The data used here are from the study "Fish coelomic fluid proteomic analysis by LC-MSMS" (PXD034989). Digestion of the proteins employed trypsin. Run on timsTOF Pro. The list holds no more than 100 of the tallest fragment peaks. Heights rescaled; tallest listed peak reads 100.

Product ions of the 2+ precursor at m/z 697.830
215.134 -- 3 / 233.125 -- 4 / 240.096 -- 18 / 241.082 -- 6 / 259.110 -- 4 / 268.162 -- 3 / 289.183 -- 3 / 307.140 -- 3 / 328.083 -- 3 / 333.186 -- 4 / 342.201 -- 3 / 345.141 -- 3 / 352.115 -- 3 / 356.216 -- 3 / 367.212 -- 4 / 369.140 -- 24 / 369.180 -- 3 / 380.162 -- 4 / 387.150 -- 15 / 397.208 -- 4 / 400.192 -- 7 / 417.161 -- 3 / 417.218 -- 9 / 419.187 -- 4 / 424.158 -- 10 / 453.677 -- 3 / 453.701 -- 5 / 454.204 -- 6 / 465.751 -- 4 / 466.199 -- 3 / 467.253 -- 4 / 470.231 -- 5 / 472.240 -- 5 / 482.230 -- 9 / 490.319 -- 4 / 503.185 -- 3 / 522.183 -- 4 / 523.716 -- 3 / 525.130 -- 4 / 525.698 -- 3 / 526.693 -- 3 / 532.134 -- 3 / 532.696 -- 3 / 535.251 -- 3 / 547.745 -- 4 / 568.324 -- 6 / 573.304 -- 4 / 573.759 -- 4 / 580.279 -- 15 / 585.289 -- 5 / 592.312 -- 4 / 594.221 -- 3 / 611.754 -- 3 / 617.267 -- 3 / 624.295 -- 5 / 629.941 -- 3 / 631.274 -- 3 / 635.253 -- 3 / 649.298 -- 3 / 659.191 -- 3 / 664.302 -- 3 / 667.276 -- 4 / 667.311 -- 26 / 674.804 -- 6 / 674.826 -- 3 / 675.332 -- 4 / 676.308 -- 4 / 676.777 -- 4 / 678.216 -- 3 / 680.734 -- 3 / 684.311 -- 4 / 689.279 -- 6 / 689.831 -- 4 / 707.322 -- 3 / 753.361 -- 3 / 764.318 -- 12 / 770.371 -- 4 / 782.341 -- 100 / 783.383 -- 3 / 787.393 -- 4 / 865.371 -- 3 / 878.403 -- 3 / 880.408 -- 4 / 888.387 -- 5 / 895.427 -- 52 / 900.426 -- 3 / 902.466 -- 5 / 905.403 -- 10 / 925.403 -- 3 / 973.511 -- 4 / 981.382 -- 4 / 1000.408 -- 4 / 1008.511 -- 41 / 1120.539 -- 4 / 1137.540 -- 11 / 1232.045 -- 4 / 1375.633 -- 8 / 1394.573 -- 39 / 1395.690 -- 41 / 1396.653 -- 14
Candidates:
- EQELIDSYQGGR [near certain, 99%]
Modified residues: none | Formula: C58H91N17O23 | Explained intensity: 48% | Neutral mass: 1393.645 Da | Order not shown by the fragments: E1-Q2, Q9-R12
Identified fragments: 417.218: y4 | 580.279: y5 | 667.311: y6 | 782.341: y7 | 895.427: y8 | 1008.511: y9 | 1137.540: y10 | 387.150: b3 | 400.192: y4-NH3 | 649.298: y6-H2O | 764.318: y7-H2O | 878.403: y8-NH3 | 1120.539: y10-NH3 | 624.295: y11-H2O^2+ | 240.096: b2-H2O | 241.082: b2-NH3 | 369.140: b3-H2O | 482.230: b4-H2O | 342.201: internal LID | 356.216: internal ELI